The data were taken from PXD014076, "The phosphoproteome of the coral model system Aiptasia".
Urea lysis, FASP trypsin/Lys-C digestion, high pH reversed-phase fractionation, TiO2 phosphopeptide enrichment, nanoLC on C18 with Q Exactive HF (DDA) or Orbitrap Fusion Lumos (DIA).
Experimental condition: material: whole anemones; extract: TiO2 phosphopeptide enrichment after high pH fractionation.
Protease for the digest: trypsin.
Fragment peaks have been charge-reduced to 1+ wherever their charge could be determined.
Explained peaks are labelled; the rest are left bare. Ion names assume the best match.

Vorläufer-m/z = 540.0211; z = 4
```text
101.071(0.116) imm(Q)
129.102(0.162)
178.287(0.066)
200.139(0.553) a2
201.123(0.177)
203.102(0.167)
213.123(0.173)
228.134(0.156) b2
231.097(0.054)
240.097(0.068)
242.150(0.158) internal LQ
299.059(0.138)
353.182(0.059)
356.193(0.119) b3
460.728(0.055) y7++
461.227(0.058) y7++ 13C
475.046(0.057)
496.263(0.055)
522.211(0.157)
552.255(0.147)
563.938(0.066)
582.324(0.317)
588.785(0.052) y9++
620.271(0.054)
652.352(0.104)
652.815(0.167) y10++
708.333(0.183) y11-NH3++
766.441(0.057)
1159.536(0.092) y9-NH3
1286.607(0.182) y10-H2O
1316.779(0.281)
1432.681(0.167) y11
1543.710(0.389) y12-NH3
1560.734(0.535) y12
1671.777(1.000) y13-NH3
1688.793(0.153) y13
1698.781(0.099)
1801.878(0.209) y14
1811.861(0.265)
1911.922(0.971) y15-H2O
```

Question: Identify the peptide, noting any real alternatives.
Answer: NLQLQQQQQQHQQHQSR (prob. 99%)

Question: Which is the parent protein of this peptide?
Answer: Ubiquitin carboxyl-terminal hydrolase (A0A913WUT0), residues 575 to 591 (shared; other genes: 1).

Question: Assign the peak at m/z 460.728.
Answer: Peak at m/z 460.728, assigned y7++: the last 7 residues (HQQHQSR), charge 2+.